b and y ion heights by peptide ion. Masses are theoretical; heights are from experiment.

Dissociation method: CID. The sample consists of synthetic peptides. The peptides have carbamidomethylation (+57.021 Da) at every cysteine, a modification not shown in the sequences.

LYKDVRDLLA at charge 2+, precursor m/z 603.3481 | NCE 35
(203.139 3.0) <y2>
(277.155 6.0) <b2>
(388.227 3.0) <b6 2+>
(405.250 5.0) <b3>
(431.250 2.0) <y4>
(445.740 4.0) <b7 2+>
(465.274 26.0) <y8 2+>
(502.282 23.0) <b8 2+>
(520.277 8.0) <b4>
(546.806 14.0) <y9 2+>
(558.824 100.0) <b9 2+>
(587.351 11.0) <y5>
(619.345 5.0) <b5>
(686.420 12.0) <y6>
(801.446 25.0) <y7>
(890.473 9.0) <b7>
(929.541 12.0) <y8>
(1003.557 7.0) <b8>

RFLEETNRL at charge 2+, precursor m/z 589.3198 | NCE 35
(288.203 5.0) <y2>
(304.177 7.0) <b2>
(316.672 2.0) <y5 2+>
(338.177 5.0) <b5 2+>
(381.193 2.0) <y6 2+>
(388.701 2.0) <b6 2+>
(402.246 5.0) <y3>
(417.261 24.0) <b3>
(437.735 5.0) <y7 2+>
(445.722 5.0) <b7 2+>
(503.294 81.0) <y4>
(511.269 13.0) <y8 2+>
(523.773 91.0) <b8 2+>
(546.303 94.0) <b4>
(632.336 63.0) <y5>
(675.346 100.0) <b5>
(761.379 28.0) <y6>
(776.394 23.0) <b6>
(874.463 33.0) <y7>
(890.437 33.0) <b7>
(1021.531 61.0) <y8>

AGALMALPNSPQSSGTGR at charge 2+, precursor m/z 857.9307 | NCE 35
(438.712 2.0) <y9 2+>
(444.228 3.0) <b5>
(515.265 11.0) <b6>
(564.274 2.0) <y6>
(600.802 8.0) <y12 2+>
(628.349 28.0) <b7>
(701.841 2.0) <y14 2+>
(758.383 1.0) <y15 2+>
(789.385 6.0) <y8>
(839.444 5.0) <b9>
(876.417 3.0) <y9>
(926.476 3.0) <b10>
(990.460 1.0) <y10>
(1087.513 100.0) <y11>
(1200.597 14.0) <y12>
(1271.634 8.0) <y13>
(1325.652 1.0) <b14>
(1402.674 2.0) <y14>
(1483.721 1.0) <b16>

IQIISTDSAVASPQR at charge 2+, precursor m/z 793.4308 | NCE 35
(242.150 9.0) <b2>
(355.234 19.0) <b3>
(400.230 42.0) <y3>
(468.318 13.0) <b4>
(487.262 100.0) <y4>
(555.350 5.0) <b5>
(558.299 58.0) <y5>
(559.775 9.0) <y11 2+>
(656.398 4.0) <b6>
(657.368 28.0) <y6>
(672.859 6.0) <y13 2+>
(728.405 12.0) <y7>
(736.889 3.0) <y14 2+>
(771.425 10.0) <b7>
(815.437 13.0) <y8>
(858.457 6.0) <b8>
(929.494 12.0) <b9>
(930.464 20.0) <y9>
(1028.562 32.0) <b10>
(1031.512 16.0) <y10>
(1099.599 62.0) <b11>
(1118.544 52.0) <y11>
(1186.631 27.0) <b12>
(1231.628 26.0) <y12>
(1344.712 23.0) <y13>
(1411.743 3.0) <b14>

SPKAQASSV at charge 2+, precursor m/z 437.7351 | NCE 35
(185.092 7.3) <b2>
(205.118 67.3) <y2>
(256.645 1.8) <b5 2+>
(292.150 21.8) <y3>
(313.187 14.6) <b3>
(335.680 10.9) <b7 2+>
(363.187 12.7) <y4>
(379.196 100.0) <b8 2+>
(384.224 12.7) <b4>
(394.219 10.9) <y8 2+>
(491.246 5.5) <y5>
(512.283 32.7) <b5>
(562.283 10.9) <y6>
(583.320 54.5) <b6>
(670.352 96.4) <b7>
(690.378 12.7) <y7>
(757.384 67.3) <b8>